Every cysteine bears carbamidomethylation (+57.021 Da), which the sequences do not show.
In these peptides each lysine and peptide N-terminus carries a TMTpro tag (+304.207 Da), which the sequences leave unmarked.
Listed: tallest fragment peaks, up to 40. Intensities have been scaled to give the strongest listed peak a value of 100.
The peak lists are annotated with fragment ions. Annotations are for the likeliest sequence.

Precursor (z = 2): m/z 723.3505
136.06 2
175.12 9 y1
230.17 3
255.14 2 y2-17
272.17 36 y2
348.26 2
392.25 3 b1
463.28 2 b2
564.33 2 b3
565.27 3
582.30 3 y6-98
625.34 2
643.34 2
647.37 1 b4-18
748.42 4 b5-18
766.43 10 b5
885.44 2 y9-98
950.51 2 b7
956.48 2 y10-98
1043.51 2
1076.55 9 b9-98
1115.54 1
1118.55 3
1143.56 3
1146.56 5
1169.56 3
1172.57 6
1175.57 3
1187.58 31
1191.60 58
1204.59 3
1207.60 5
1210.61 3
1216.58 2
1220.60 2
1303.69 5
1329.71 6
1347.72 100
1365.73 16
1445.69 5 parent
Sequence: SATTTPSGS[+79.9663]PR 99%
Formula: C50[13C]7H98N15[15N]2O24P
Monoisotopic mass: 1444.6884 Da
Share of listed intensity explained: 26%
Bonds covered: 7 of 10
Observed mass: 1444.686 Da
Order not shown by the fragments: P6-S7, G8-S9

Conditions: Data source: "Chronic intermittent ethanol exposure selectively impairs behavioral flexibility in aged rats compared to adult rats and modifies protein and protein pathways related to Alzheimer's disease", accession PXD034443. The sample analysed here came from Rattus norvegicus. The sample: material: hippocampus; time: aged (70 weeks old at start); extract: phosphopeptide enrichment; tmt mix: ethanol gavage and water gavage rats; fraction: 4. Enzyme used for proteolysis: trypsin. Acquired on Q Exactive HF.